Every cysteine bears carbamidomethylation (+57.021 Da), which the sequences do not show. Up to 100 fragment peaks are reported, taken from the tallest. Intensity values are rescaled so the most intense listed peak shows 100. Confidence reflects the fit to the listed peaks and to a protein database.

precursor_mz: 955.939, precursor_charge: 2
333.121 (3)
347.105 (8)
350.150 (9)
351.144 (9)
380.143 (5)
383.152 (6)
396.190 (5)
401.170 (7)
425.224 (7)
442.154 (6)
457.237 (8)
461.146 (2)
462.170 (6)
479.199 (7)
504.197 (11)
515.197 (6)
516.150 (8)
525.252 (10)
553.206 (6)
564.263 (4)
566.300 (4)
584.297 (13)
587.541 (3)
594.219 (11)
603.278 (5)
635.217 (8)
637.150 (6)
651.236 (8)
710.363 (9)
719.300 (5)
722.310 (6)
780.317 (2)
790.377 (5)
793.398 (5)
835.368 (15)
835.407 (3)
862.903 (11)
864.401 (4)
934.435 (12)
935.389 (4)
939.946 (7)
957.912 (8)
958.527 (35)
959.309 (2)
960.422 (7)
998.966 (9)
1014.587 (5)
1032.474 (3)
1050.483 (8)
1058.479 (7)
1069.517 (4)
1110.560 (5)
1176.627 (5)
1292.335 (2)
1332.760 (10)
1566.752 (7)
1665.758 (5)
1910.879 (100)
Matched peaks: 835.37 [y7] | 934.44 [y8] | 862.90 [y15++] | 350.15 [b2] | 479.20 [b3] | 594.22 [b4] | 651.24 [b5] | 960.42 [b8-NH3] | 1058.48 [b9-H2O] | 1910.88 [prec]
Potential peptides:
#1 WYEDGVLNVSANCIDR (confidence 90%)
Modified residues: only the fixed ones
Elemental formula: C82H123N23O28S
Share of listed intensity explained: 37%
Bond coverage: 7 of 15
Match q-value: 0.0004
Source protein: Acetyl-coenzyme A synthetase (acsA, Q9A2I0)
Protein positions: 70-85
Taxon: Caulobacter vibrioides
Precursor neutral mass: 1909.863 Da
Order not shown by the fragments: V6-N8, S10-R16

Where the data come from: Taxon: Caulobacter vibrioides NA1000. Sample details: strain: NA1000; medium: PYE. Enzyme used for proteolysis: trypsin. The data come from timsTOF Pro.